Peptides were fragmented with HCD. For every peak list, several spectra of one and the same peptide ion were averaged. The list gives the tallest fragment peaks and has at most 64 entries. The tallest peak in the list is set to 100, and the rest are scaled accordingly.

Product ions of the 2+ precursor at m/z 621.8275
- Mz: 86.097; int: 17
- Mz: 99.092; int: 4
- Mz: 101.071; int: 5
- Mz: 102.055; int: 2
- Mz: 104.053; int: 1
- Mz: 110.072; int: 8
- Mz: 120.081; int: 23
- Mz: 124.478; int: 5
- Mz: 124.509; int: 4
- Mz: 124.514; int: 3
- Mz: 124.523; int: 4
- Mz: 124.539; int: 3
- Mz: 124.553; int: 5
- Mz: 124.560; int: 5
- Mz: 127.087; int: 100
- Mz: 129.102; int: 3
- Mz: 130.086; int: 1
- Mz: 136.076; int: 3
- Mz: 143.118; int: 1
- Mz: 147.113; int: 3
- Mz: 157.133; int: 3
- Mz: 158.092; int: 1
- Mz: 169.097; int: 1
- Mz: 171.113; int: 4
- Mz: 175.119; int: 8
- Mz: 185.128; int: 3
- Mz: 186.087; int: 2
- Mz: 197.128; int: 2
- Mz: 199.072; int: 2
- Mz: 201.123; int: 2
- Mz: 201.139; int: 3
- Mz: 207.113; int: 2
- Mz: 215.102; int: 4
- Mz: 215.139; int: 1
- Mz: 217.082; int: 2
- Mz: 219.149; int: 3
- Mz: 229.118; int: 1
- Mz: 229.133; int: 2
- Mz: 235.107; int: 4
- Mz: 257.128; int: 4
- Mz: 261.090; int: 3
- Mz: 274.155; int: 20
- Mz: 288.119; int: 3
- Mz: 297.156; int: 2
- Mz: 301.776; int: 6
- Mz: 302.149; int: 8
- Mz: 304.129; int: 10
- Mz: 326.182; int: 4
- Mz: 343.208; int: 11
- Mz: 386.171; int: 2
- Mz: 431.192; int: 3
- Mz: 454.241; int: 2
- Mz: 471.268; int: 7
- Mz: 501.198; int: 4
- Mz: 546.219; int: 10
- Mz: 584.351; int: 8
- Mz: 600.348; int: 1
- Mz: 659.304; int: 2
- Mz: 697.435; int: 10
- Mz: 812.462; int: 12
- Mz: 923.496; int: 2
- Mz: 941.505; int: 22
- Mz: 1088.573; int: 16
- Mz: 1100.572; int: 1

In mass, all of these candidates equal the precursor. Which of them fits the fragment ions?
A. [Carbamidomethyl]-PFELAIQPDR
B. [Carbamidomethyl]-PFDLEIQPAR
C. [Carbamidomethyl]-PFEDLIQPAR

The answer is C.

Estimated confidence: very high
Peaks accounted for:
86.097,Imm-L/I
101.071,Imm-Q
102.055,Imm-E
120.081,Imm-F
127.087,a1
158.092,y1-NH3
169.097,internal PA
175.119,y1
201.123,internal DL-CO
229.118,internal DL
274.155,a2
297.156,internal QPA
302.149,b2
326.182,y3-NH3
343.208,y3
431.192,b3
454.241,y4-NH3
471.268,y4
546.219,b4
584.351,y5
659.304,b5
697.435,y6
812.462,y7
923.496,y8-H2O
941.505,y8
1088.573,y9